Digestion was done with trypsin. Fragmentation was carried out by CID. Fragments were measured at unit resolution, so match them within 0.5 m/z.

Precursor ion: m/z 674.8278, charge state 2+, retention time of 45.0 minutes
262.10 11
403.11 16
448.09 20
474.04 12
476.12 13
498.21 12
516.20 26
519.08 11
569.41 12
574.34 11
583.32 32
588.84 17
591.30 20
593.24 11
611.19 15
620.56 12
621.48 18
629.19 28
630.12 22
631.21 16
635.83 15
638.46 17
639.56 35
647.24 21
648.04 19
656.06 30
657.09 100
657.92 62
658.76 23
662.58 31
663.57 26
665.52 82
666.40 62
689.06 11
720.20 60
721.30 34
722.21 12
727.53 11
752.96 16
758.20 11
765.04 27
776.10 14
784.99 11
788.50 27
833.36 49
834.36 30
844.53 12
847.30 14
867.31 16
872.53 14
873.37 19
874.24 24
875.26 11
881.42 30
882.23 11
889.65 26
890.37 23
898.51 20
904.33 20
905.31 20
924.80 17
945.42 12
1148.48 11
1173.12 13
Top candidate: LSDEAIEDSLEK [very strong, 99%]
Modifications: none
Molecular formula: C56H93N13O25
Monoisotopic mass: 1347.6406 Da
Matched intensity: 29%
Neutral mass: 1347.641 Da
Assignments: 476.12 -> y4 | 591.30 -> y5 | 720.20 -> y6 | 833.36 -> y7 | 904.33 -> y8 | 1148.48 -> y10 | 516.20 -> b5 | 629.19 -> b6 | 758.20 -> b7 | 873.37 -> b8 | 498.21 -> b5-H2O | 611.19 -> b6-H2O | 665.52 -> precursor-H2O^2+ | 721.30 -> y6 iso1 | 834.36 -> y7 iso1